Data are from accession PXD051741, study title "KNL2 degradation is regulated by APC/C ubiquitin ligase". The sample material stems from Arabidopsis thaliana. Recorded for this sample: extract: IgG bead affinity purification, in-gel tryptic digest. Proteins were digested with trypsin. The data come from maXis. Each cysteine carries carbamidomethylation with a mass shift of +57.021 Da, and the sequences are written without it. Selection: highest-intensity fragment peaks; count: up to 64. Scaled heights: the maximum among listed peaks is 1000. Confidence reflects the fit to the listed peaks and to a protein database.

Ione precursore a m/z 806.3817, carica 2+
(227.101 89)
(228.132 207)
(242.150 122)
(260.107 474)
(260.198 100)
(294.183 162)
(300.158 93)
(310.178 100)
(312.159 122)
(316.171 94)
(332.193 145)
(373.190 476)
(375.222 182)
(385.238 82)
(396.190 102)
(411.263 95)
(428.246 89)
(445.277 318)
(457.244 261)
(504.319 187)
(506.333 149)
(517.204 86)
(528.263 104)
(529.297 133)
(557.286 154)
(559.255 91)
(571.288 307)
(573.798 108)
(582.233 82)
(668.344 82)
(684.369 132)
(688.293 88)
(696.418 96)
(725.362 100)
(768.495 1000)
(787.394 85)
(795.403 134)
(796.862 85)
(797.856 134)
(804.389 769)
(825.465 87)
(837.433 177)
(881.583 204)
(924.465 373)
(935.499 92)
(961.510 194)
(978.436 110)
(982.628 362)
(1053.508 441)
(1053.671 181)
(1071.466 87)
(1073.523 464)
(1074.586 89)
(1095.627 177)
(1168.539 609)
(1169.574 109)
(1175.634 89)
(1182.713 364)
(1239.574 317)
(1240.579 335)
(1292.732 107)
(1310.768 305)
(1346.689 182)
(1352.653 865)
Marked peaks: 260.107: b2, 373.190: b3, 375.222: y3, 559.255: b5, 688.293: b6, 797.856: precursor-NH3^2, 837.433: y7, 924.465: y8, 1053.508: y9, 1168.539: y10, 1239.574: y11, 1240.579: y11 13C, 1352.653: y12
Interpretation: MQLADESFDTVLDK
Certainty: 99%
Runners-up: none in contention
Mods: none
Formula: C69H110N16O26S
Error: -0.6 ppm
Share of listed intensity explained: 33%